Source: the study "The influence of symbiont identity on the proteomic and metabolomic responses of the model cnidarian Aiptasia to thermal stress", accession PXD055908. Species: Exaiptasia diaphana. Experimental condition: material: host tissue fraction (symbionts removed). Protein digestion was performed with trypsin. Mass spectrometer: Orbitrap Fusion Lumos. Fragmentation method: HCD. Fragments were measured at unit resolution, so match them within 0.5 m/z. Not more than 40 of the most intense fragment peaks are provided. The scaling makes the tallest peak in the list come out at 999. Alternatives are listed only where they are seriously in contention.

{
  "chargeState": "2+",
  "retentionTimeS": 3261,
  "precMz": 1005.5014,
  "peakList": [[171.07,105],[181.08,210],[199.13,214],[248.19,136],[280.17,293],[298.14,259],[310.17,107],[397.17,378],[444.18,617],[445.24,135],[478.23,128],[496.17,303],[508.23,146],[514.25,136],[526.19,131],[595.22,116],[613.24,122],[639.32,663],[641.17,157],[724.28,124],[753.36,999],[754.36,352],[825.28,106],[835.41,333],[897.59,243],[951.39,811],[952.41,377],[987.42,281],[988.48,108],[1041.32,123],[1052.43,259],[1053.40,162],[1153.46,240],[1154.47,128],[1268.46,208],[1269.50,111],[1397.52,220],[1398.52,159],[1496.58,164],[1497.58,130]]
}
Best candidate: SEPTVVEDTTPTPPDPVTK [firm, 99%]
Chemical formula: C87H140N20O34 | From protein: PDZ domain-containing protein (A0A913X7D8) | Protein's organism: Exaiptasia diaphana | Stretches of unproven order: S1-E2, P3-V5, P11-T12, P13-D15, P16-V17, T18-K19
Fragment matches:
ion	m/z
y2	248.19
b4-H2O	397.17
y4	444.18
y4 M+1	445.24
b5-H2O	496.17
b5	514.25
b6-H2O	595.22
b6	613.24
b7-H2O	724.28
y7	753.36
y7 M+1	754.36
y17(2+)	897.59
y9	951.39
y9 M+1	952.41
b10-H2O	1041.32
y10	1052.43
y10 M+1	1053.40
y11	1153.46
y11 M+1	1154.47
y12	1268.46
y12 M+1	1269.50
y13	1397.52
y13 M+1	1398.52
y14	1496.58
y14 M+1	1497.58